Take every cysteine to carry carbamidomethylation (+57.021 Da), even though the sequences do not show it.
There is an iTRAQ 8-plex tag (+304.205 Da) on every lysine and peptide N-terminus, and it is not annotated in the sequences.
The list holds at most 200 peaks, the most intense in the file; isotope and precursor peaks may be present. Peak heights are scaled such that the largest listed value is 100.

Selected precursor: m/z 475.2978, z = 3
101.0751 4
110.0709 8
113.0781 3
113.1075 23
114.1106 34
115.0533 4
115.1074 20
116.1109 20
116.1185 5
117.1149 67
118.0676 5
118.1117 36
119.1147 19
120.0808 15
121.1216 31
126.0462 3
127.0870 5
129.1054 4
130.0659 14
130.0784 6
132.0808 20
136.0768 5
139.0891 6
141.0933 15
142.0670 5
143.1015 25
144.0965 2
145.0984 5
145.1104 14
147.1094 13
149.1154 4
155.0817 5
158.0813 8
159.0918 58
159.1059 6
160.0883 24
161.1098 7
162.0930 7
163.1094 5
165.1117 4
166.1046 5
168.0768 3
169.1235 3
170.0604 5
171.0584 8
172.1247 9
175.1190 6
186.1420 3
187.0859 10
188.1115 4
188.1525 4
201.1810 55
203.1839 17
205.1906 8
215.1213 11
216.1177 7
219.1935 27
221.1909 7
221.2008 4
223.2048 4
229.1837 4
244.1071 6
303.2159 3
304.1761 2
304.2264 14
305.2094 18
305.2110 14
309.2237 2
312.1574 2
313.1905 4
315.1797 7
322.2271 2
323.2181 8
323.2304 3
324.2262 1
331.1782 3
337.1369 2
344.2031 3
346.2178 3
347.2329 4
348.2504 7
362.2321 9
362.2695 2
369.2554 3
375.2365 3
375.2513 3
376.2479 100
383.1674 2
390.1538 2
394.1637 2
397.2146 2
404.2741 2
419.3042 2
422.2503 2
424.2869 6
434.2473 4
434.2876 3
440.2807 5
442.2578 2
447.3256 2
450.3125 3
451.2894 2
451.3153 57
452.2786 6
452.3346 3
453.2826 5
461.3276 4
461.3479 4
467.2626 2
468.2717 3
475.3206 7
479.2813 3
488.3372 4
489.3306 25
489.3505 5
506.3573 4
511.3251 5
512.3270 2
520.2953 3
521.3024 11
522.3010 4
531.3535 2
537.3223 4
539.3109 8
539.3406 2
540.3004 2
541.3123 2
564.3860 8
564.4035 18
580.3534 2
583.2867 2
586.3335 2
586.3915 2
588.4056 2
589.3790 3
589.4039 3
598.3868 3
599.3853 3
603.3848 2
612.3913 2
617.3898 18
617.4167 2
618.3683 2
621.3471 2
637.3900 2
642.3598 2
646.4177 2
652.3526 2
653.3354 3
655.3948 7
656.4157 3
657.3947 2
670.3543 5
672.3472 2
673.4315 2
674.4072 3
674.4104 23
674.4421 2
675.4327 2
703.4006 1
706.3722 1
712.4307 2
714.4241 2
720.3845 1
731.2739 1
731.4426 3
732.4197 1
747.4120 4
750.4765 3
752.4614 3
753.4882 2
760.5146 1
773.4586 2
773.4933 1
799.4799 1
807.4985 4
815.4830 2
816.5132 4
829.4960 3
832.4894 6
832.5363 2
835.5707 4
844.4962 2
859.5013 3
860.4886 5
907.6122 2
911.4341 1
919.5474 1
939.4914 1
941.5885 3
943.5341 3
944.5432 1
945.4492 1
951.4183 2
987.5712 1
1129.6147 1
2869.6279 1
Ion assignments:
y1 451.3153
y2 564.4035
y3 750.4765
y4 807.4985
b1 376.2479
b2 489.3306
b3 617.3898
b4 674.4104
b5 860.4886
y1-NH3 434.2876
a1 348.2504
a4 646.4177
a5 832.4894
imm W 159.0918
tag ion 305.2110
reporter ion 113.1075
reporter ion 114.1106
reporter ion 115.1074
reporter ion 116.1109
reporter ion 116.1185
reporter ion 117.1149
reporter ion 118.1117
reporter ion 119.1147
reporter ion 121.1216
Proposed peptide: AIQGWLK
Conf.: high
Next best: n/a
Mods: only the fixed ones
Theoretical neutral mass: 1422.8808 Da
Precursor mass error: -6.5 ppm
Precursor neutral mass: 1422.872 Da
Order taken from the database: none

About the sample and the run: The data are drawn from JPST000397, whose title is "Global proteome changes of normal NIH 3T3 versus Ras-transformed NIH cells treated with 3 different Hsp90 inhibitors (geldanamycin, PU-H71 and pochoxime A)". Sampled organism(s): Mus musculus. Conditions of this sample: material: cultured fibroblast cells; time: 24 h treatment; medium: DMEM with 10% fetal bovine serum; mixed in run: normal NIH-3T3 and Ras-transformed NIH-3T3 cells treated with vehicle (DMSO), geldanamycin, PU-H71 or pochoxime A. Protease for the digest: trypsin. The spectra were recorded on TripleTOF 5600.